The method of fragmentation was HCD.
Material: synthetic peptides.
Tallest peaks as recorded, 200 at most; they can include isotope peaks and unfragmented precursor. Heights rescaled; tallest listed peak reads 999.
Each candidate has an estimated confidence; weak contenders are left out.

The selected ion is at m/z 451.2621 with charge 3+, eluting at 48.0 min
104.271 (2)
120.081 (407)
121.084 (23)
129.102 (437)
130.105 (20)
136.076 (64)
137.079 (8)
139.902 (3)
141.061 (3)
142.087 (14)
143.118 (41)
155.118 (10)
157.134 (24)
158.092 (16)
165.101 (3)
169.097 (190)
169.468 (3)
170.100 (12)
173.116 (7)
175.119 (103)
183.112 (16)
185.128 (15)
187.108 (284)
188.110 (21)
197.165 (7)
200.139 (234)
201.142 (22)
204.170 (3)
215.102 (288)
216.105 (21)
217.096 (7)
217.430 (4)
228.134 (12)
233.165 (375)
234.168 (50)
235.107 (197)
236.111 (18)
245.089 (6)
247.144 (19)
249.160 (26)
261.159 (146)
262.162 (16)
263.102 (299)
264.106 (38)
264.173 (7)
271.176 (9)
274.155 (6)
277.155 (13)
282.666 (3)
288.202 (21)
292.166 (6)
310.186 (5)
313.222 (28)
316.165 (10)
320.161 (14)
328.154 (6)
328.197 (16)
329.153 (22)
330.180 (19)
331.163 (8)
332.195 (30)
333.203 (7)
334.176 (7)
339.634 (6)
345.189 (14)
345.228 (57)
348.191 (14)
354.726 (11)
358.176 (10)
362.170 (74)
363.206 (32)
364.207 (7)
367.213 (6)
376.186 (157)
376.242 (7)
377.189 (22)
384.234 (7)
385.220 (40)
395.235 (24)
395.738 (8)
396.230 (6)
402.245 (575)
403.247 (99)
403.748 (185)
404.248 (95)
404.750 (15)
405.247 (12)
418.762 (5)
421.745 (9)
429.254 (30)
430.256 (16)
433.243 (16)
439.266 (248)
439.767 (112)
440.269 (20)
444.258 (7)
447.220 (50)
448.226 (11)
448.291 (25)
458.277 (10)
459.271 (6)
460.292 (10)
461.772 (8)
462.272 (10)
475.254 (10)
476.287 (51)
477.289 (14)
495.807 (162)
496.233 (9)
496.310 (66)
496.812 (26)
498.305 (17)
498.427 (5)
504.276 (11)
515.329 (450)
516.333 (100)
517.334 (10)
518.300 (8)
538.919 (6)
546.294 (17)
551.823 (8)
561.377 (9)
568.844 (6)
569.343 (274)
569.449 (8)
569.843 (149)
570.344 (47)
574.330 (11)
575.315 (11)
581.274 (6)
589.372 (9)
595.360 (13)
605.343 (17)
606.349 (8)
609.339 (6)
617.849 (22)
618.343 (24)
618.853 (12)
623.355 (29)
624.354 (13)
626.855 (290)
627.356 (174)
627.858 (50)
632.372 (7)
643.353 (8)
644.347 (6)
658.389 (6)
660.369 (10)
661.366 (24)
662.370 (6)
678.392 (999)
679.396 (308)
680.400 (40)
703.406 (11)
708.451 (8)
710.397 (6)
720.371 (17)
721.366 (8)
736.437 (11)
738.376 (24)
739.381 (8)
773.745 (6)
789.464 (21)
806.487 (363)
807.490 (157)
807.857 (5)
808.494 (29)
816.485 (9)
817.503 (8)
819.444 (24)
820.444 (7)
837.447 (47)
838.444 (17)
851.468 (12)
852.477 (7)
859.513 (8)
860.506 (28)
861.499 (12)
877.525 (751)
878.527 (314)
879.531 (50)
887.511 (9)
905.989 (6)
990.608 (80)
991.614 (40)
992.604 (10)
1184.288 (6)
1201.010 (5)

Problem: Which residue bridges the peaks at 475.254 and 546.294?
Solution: A gap of 71.040 fits alanine (A), residue mass 71.037.

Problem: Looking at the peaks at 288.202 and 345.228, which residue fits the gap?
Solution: The step is 57.026; glycine (G) has residue mass 57.021 and matches it.

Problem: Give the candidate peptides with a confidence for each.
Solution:
1. VDFIAKYLGGLR - confident, 99%

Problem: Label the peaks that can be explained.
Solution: 678.392 y6 | 877.525 y8 | 402.245 y4 | 515.329 y5 | 120.081 immonium F | 233.165 internal FI-28 | 806.487 y7 | 878.527 y8 M+1 | 679.396 y6 M+1 | 263.102 internal DF | 626.855 y11^2+ | 215.102 b2 | 187.108 a2 | 569.343 y10^2+ | 439.266 y8^2+ | 200.139 internal AK | 235.107 internal DF-28 | 403.748 y7^2+ | 627.356 y11^2+ M+1 | 495.807 y9^2+ | 376.186 internal DFI | 807.490 y7 M+1 | 569.843 y10^2+ M+1 | 261.159 internal FI | 439.767 y8^2+ M+1 | 175.119 y1 | 516.333 y5 M+1 | 403.247 y4 M+1 | 404.248 y7^2+ M+1 | 990.608 y9 | 362.170 b3 | 496.310 y9^2+ M+1 | 136.076 immonium Y | 345.228 y3 | 476.287 internal IAKY | 879.531 y8 M+2 | 447.220 internal DFIA | 627.858 y11^2+ M+2 | 234.168 internal FI-28 M+1 | 570.344 y10^2+ M+2 | 837.447 b7 | 680.400 y6 M+2 | 991.614 y9 M+1 | 385.220 y4-17 | 264.106 internal DF M+1 | 332.195 internal FIA | 808.494 y7 M+2 | 860.506 y8-17 | 313.222 internal IAK | 249.160 internal YL-28 | 496.812 y9^2+ M+2 | 618.343 y11-17^2+ | 395.235 y7-17^2+ | 661.366 y6-17 | 819.444 b7-18 | 157.134 internal IA-28 | 121.084 immonium F M+1 | 617.849 y11-18^2+ | 201.142 internal AK M+1 | 377.189 internal DFI M+1 | 789.464 y7-17 | 188.110 a2 M+1 | 288.202 y2 | 216.105 b2 M+1 | 440.269 y8^2+ M+2 | 236.111 internal DF-28 M+1 | 546.294 b5 | 838.444 b7 M+1 | 498.305 y5-17 | 262.162 internal FI M+1 | 158.092 y1-17 | 328.197 y3-17 | 404.750 y7^2+ M+2 | 185.128 internal IA | 477.289 internal IAKY M+1 | 277.155 internal YL | 228.134 internal LGG | 405.247 internal KYL | 448.226 internal DFIA M+1 | 504.276 b9^2+ | 462.272 internal KYLG | 475.254 b4 | 517.334 y5 M+2 | 460.292 internal FIAK | 271.176 y2-17 | 395.738 y7-17^2+ M+1 | 137.079 immonium Y M+1 | 518.300 a5 | 384.234 y4-18 | 173.116 y3^2+ | 334.176 a3 | 820.444 b7-18 M+1 | 292.166 internal KY | 662.370 y6-17 M+1

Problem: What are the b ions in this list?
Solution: b2, b3, b4, b5, b7 and b9.

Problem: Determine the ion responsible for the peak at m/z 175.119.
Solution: That peak, m/z 175.119, is y1: the last residue (R), charge 1+.

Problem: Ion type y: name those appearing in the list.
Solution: y1, y2, y3, y4, y5, y6, y7, y8, y9, y10 and y11.

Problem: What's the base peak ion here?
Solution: m/z 678.392 is y6: the last 6 residues (YLGGLR), charge 1+.